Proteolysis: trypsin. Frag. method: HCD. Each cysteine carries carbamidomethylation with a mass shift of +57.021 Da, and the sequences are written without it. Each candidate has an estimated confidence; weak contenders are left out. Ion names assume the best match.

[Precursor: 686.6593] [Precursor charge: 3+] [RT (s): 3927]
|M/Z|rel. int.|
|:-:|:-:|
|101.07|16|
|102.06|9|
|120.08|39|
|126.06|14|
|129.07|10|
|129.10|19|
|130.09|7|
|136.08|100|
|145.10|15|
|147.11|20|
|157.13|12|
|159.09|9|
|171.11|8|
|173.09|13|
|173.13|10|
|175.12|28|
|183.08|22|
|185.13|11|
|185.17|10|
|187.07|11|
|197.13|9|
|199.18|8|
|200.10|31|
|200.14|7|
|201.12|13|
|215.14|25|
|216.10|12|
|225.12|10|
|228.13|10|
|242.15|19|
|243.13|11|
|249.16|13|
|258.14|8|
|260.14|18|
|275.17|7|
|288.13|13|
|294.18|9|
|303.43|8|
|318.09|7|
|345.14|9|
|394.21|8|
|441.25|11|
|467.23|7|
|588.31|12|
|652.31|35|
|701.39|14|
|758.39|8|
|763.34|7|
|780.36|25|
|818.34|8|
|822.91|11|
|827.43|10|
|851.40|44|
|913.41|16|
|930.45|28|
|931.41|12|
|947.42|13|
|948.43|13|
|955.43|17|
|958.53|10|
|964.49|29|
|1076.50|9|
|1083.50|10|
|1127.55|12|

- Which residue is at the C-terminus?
  That is arginine (R).

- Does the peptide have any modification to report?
  No, nothing to report.

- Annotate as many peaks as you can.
  101.07 immonium Q
102.06 a1
136.08 immonium Y
175.12 y1
215.14 a2
225.12 b2-H2O
243.13 b2
467.23 y3
652.31 y5
763.34 y6-NH3
780.36 y6
818.34 b8
851.40 y7
913.41 b9-H2O
931.41 b9
964.49 y8
1127.55 y9

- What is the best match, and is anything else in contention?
  ELGESMGNLYIAQGQYER
Assignment confidence: 99%

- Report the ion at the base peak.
  m/z 136.08 represents immonium Y, namely the immonium ion of tyrosine.

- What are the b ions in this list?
  b2, b8 and b9.